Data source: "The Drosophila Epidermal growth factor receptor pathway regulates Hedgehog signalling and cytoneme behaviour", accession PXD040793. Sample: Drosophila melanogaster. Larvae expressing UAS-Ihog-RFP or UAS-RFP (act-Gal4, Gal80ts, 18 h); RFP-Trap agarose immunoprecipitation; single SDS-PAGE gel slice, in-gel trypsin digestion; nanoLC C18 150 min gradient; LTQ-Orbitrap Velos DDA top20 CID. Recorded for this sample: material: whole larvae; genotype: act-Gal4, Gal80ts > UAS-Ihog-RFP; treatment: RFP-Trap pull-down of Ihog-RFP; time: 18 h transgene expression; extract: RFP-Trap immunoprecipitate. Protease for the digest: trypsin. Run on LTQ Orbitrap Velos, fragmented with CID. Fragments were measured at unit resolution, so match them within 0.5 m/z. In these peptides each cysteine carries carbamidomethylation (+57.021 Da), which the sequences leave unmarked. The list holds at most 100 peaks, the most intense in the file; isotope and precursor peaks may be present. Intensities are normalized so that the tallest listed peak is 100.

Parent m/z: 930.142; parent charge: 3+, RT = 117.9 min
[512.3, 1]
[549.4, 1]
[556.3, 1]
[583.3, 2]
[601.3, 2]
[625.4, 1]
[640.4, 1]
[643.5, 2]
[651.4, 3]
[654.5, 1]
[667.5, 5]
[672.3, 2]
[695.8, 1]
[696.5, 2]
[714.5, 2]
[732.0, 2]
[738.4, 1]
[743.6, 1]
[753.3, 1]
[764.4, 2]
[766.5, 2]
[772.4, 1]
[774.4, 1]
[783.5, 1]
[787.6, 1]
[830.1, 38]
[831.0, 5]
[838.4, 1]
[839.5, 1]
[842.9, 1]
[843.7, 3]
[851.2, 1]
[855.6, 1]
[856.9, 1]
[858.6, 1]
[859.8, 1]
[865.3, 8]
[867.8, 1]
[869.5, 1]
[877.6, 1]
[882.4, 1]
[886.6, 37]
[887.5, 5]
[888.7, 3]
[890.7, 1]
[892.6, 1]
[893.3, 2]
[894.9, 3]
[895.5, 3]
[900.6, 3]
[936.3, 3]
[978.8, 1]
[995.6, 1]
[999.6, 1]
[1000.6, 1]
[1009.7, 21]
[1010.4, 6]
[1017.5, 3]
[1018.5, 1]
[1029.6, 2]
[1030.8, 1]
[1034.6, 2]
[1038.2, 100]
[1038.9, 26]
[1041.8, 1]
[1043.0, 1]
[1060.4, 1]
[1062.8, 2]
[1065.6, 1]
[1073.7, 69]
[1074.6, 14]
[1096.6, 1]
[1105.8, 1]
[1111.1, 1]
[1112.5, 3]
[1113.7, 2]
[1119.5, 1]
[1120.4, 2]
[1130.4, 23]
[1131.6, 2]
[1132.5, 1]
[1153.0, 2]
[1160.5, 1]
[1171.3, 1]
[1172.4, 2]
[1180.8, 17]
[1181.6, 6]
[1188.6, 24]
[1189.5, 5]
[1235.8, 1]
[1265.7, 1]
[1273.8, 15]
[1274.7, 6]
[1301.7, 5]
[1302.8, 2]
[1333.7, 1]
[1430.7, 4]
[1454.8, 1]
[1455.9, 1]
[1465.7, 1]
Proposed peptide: IEGETLAGFVLPVEGRPQEFAVGCGR
Conf.: confident
Also possible: none in contention
Formula: C123H194N34O38S; Matched intensity: 61%; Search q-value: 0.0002; Observed mass: 2787.404 Da; Residues the ladder does not order: I1-E2, G3-E4, T5-L6, P12-V13, E14-R16, P17-Q18, E19-R26
Ions assigned: y(19)++ = 1038.2 | y(20)++ = 1073.7 | y(15)++ = 830.1 | y(16)++ = 886.6 | y(21)++ or b(11) = 1130.4 | y(18)++ = 1009.7 | y(22)++ = 1180.8 | y(24)++ = 1273.8 | y(17)++ = 936.3 | b(9)-H2O = 900.6 | y(8) = 895.5 | b(10) = 1017.5 | y(13)++ = 732.0 | b(7)-H2O = 696.5 | y(10) = 1120.4 | b(10) isotope = 1018.5